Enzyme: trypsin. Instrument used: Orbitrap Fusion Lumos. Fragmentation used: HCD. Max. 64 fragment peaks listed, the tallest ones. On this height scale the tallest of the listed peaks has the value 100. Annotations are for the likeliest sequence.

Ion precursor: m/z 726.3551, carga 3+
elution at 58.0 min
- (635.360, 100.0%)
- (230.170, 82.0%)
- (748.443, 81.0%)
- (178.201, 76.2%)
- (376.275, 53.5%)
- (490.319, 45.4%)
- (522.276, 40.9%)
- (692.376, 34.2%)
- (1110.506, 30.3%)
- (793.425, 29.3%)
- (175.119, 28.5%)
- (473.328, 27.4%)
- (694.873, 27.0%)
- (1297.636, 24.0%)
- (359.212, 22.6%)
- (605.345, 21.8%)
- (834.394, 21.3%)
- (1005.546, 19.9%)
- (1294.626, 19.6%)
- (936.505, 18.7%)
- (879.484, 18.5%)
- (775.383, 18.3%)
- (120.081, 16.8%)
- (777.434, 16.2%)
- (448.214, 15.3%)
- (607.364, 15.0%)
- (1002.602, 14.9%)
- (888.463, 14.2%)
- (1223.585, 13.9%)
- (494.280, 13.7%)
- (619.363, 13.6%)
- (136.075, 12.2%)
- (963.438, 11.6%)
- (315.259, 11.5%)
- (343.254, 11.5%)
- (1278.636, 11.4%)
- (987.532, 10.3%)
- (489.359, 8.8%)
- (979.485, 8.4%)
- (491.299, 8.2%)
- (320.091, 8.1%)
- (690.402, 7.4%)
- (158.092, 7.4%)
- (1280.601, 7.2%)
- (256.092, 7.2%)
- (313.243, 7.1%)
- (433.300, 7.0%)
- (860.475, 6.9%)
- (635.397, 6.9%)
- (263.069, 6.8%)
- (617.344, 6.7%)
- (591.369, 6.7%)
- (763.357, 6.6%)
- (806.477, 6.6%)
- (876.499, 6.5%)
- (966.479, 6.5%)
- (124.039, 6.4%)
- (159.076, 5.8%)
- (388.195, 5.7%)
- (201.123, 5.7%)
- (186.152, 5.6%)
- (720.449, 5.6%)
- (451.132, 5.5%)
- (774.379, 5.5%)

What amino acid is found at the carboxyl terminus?
Residue: lysine (K).

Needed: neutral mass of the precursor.
Applying (m/z − 1.00728) × 3 yields 2176.043 Da.

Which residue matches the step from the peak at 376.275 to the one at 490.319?
The match is asparagine (N): gap 114.044, residue mass 114.043.

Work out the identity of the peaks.
376.275 is y1 | 490.319 is y2 | 605.345 is y3 | 692.376 is y4 | 793.425 is y5 | 979.485 is y7 | 359.212 is b1 | 522.276 is b2 | 635.360 is b3 | 748.443 is b4 | 879.484 is b5 | 936.505 is b6 | 617.344 is b3-H2O | 494.280 is a2 | 607.364 is a3 | 720.449 is a4 | 263.069 is internal-M(ox)D | 320.091 is internal-GM(ox)D | 451.132 is internal-MGM(ox)D | 136.075 is imm(Y) | 230.170 is intact tag

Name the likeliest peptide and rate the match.
(tmt)-EYLIMGM(ox)DGETSDNK(tmt)
Confidence: 99%

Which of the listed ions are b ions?
b1, b2, b3, b4, b5 and b6.

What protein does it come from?
Complement C4-A (C4a, A0AAQ4VMX2), residues 1672 to 1686; number of other genes with the same peptide: 4.